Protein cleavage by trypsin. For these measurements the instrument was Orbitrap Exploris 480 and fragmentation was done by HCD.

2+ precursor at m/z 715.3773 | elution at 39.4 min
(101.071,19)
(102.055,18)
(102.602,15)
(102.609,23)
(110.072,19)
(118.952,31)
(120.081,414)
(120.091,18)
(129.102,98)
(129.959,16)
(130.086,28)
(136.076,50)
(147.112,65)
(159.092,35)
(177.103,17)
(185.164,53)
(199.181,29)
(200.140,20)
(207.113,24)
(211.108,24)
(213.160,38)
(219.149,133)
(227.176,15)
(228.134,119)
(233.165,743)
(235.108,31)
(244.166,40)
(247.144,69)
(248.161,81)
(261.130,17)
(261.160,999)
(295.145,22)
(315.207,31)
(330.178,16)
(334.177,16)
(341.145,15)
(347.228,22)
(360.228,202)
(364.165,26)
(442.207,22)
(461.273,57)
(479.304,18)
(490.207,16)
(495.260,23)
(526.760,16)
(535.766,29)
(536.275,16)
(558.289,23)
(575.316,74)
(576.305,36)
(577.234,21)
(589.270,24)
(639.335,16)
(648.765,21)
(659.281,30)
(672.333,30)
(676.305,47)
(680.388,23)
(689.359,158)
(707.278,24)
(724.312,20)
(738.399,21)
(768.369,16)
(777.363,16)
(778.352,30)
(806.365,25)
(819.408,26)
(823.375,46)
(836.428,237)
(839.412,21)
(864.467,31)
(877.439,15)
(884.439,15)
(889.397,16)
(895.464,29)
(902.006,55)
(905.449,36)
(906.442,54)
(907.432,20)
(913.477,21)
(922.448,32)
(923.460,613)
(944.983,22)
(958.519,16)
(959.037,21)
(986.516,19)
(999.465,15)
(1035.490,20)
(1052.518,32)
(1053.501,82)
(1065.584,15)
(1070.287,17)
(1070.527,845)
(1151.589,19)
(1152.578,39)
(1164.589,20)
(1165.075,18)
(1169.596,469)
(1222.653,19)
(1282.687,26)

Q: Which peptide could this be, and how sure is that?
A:
* FLVFSFNNNVTK | secure, 99%

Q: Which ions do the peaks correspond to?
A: 147.112 -> y1 +K, 248.161 -> y2 +T, 347.228 -> y3 +V, 461.273 -> y4 +N, 575.316 -> y5 +N, 689.359 -> y6 +N, 836.428 -> y7 +F, 923.460 -> y8 +S, 1070.527 -> y9 +F, 535.766 -> y9^2+, 1169.596 -> y10 +V, 1282.687 -> y11 +L, 261.160 -> b2 +FL, 360.228 -> b3 +V, 129.102 -> y1-H2O, 130.086 -> y1-NH3, 558.289 -> y5-NH3, 672.333 -> y6-NH3, 819.408 -> y7-NH3, 905.449 -> y8-H2O, 1052.518 -> y9-H2O, 1053.501 -> y9-NH3, 526.760 -> y9-H2O^2+, 1151.589 -> y10-H2O, 1152.578 -> y10-NH3, 1164.589 -> b10-H2O, 233.165 -> a2, 185.164 -> int(LV-CO), 207.113 -> int(FS-CO), 213.160 -> int(LV), 219.149 -> int(VF-CO), 235.108 -> int(FS), 247.144 -> int(VF), 334.177 -> int(VFS), 442.207 -> int(NNNV), 490.207 -> int(FNNN), 120.081 -> imm F

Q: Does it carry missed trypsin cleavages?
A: No, none.

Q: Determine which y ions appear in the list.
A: y1, y2, y3, y4, y5, y6, y7, y8, y9, y10 and y11.

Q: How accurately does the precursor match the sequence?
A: A theoretical m/z of 715.3774 puts the error at -0.1 ppm.